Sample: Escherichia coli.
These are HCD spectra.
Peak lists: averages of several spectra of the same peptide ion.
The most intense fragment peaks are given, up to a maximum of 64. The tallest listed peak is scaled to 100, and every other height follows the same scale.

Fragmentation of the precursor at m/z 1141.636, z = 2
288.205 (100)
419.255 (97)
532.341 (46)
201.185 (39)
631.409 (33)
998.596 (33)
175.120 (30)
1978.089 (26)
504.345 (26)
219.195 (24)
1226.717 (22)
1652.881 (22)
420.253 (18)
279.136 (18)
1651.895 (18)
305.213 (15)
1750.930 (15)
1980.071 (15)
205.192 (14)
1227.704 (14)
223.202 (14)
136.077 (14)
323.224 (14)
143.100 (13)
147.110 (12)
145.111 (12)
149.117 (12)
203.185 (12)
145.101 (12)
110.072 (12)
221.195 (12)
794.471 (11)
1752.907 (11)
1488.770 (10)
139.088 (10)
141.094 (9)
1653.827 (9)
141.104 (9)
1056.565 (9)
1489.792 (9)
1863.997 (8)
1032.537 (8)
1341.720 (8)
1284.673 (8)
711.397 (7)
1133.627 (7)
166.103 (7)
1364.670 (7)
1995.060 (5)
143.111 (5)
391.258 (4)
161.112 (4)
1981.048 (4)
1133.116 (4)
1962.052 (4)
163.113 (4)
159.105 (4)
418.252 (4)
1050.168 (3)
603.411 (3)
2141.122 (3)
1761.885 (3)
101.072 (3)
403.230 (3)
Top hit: [iTRAQ8plex]-NIVYFDLDK[iTRAQ8plex]YDIR (prob. 99%)
Theoretical neutral mass: 2281.2568 Da; Matched intensity: 56%; Bond coverage: 10 of 12; Species: Escherichia coli
Peak annotations: 288.205 [y2] | 419.255 [b1] | 532.341 [b2] | 631.409 [b3] | 998.596 [y5] | 175.120 [y1] | 504.345 [a2] | 1226.717 [y7] | 420.253 [b1 M+1] | 305.213 [cleaved tag] | 1750.930 [y11] | 1227.704 [y7 M+1] | 136.077 [immonium Y] | 794.471 [b4] | 1056.565 [b6] | 1863.997 [y12] | 1341.720 [y8] | 1284.673 [b8] | 711.397 [internal DK[iTRAQ8plex]Y] | 1133.627 [p-NH3(2+) M+1] | 1995.060 [b11] | 391.258 [a1] | 1133.116 [p-NH3(2+)] | 603.411 [a3] | 403.230 [y3]